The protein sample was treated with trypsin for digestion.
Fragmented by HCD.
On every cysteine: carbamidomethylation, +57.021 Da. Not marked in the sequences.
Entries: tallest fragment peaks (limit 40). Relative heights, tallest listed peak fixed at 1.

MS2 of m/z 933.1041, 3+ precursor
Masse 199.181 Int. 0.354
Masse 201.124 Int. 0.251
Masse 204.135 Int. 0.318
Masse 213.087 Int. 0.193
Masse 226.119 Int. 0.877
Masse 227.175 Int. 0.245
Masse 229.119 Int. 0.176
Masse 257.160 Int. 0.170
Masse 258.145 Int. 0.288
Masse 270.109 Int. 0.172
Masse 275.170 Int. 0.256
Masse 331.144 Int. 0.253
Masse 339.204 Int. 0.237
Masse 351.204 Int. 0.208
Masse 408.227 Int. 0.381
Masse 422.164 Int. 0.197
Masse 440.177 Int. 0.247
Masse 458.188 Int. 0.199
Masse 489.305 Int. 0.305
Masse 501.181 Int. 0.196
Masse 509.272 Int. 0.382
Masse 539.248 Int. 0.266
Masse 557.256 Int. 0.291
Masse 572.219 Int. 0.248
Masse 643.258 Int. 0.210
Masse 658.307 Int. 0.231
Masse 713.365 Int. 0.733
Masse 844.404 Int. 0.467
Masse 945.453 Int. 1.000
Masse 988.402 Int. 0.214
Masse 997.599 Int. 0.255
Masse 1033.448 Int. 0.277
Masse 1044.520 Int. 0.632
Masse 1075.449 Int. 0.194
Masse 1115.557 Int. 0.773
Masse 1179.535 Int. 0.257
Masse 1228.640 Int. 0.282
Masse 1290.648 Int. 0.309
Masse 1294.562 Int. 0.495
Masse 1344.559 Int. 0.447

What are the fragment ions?
y2: 204.135
y3: 351.204
y4: 408.227
y5: 509.272
y7: 713.365
y8: 844.404
y9: 945.453
y10: 1044.520
y11: 1115.557
y12: 1228.640
b5: 458.188
b6: 557.256
b7: 658.307
b12: 1075.449
b15: 1344.559
b5-H2O: 440.177
b6-H2O: 539.248
internal VT: 201.124
internal PD: 213.087
internal PQ: 226.119
internal EV: 229.119
internal VTG: 258.145
internal GPD: 270.109
internal PQL: 339.204

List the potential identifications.
SGPSEVTGSDASGPDPQLAVTMGFTGFGK, probability 99%